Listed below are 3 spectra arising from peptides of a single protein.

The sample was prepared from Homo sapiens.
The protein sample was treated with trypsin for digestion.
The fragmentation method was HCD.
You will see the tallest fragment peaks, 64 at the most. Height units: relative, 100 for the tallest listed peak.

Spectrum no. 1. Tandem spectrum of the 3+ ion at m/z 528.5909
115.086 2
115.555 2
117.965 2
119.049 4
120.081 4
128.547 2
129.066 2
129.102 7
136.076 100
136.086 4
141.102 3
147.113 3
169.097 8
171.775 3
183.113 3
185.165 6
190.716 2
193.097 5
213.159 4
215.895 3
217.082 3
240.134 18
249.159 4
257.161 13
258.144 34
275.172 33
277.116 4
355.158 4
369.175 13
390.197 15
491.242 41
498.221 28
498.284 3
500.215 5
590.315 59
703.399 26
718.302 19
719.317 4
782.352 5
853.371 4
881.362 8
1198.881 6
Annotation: y1 at 147.11, y2 at 275.17, y3 at 390.20, y4 at 491.24, y5 at 590.32, y6 at 703.40, b2 at 169.10, b3 at 240.13, b4 at 369.18, b5 at 498.22, b7 at 718.30, b8 at 881.36, y1-18 at 129.10, y2-18 at 257.16, y2-17 at 258.14, a2 at 141.10, a8 at 853.37, int IV-28 at 185.17, int IV at 213.16, int TD at 217.08, Y immonium at 136.08
Putative IDs:
- PAAEEYGYIVTDQK (confident)

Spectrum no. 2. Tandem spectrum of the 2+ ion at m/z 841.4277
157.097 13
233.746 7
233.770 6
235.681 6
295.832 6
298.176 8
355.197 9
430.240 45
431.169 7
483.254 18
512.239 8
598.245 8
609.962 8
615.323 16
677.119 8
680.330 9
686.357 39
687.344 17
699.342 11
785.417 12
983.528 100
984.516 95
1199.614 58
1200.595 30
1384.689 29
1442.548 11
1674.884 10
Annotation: y4 at 430.24, y6 at 615.32, y7 at 686.36, y8 at 785.42, y10 at 983.53, y12 at 1199.61, y14 at 1384.69, b3 at 298.18, b4 at 355.20, b5 at 483.25, b7 at 699.34, a2 at 157.10
Putative IDs:
- SPLGQSQ[Deamidated]PTVAGQPSAR (confident)

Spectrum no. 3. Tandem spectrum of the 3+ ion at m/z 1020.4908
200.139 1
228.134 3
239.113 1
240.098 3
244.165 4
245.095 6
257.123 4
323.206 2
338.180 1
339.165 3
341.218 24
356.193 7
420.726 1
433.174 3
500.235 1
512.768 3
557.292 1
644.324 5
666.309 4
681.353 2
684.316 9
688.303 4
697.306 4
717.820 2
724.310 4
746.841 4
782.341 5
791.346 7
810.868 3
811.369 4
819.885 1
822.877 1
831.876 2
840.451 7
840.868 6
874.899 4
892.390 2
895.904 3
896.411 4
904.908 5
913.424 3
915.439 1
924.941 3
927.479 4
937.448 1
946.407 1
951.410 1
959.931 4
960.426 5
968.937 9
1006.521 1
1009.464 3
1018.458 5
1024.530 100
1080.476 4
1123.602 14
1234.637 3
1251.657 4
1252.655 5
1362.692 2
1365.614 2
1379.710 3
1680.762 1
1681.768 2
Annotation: y2 at 244.17, y3 at 341.22, y5 at 557.29, y6 at 644.32, y8 at 840.45, y8^2 at 420.73, y9 at 927.48, y10 at 1024.53, y10^2 at 512.77, y11 at 1123.60, y12 at 1251.66, y13 at 1379.71, b4 at 433.17, b7 at 724.31, b11 at 1080.48, b14 at 1365.61, b16^2 at 791.35, b17 at 1680.76, b18^2 at 904.91, b19^2 at 968.94, y3-18 at 323.21, y10-18 at 1006.52, y12-17 at 1234.64, y13-17 at 1362.69, y13-18^2 at 681.35, b15-18^2 at 717.82, b16-18^2 at 782.34, b17-18^2 at 831.88, b18-18^2 at 895.90, b19-18^2 at 959.93, b19-17^2 at 960.43, b20-18^2 at 1009.46, int VQ-28 at 200.14, int VQ at 228.13, int PM[Oxidation] at 245.10, int QQ at 257.12, int VQQ at 356.19, int PVSSE at 500.24, b18-18^2 13C at 896.41, y12 13C at 1252.66, b17 13C at 1681.77
Putative IDs:
- TSPM[Oxidation]PGHPTASPTSSEVQQVPSPVSSEPPK (confident)

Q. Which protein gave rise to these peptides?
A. Receptor-type tyrosine-protein phosphatase-like N (PTPRN, Q16849).

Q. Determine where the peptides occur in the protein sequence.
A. TSPMPGHPTASPTSSEVQQVPSPVSSEPPK (405-434), SPLGQSQPTVAGQPSAR (449-465), PAAEEYGYIVTDQK (466-479).

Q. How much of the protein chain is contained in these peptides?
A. 61/979 residues (6%).